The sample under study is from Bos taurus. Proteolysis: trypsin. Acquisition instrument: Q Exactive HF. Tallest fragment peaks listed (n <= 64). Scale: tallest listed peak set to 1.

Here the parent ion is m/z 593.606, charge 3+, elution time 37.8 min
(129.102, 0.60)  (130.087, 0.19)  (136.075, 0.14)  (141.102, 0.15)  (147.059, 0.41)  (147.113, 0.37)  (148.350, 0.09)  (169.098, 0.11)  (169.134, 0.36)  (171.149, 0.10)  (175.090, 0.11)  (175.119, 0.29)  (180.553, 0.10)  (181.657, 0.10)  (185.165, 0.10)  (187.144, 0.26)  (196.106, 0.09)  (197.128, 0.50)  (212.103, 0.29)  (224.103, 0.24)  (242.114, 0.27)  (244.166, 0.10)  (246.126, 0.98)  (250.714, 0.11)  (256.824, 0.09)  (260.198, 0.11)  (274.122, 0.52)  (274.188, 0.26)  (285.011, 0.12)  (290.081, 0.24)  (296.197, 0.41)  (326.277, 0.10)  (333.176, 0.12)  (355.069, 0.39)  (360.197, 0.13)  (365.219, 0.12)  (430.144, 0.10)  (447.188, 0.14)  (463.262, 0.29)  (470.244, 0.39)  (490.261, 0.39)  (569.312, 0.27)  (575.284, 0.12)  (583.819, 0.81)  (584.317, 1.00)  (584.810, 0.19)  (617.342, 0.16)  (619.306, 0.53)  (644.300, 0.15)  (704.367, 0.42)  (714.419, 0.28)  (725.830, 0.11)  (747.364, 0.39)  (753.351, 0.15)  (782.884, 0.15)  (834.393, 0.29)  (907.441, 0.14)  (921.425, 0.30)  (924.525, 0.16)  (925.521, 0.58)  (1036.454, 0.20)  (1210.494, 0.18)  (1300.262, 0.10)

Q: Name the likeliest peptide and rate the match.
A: C(+71.04)VPVVC(+71.04)DSSQESEVR
Probability: 0.99

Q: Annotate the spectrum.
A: 175.12 = y1 +R | 274.19 = y2 +V | 490.26 = y4 +SE | 619.31 = y5 +E | 747.36 = y6 +Q | 834.39 = y7 +S | 921.43 = y8 +S | 1036.45 = y9 +D | 1210.49 = y10 +C(+71.04) | 753.35 = y13(2+) +PVV | 274.12 = b2 +C(+71.04)V | 470.24 = b4 +PV | 569.31 = b5 +V | 147.06 = a1 | 246.13 = a2 | 296.20 = int(VPV)

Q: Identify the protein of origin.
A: Dehydrogenase/reductase (SDR family) member 1 (DHRS1, Q2KIS4), residues 58 to 72.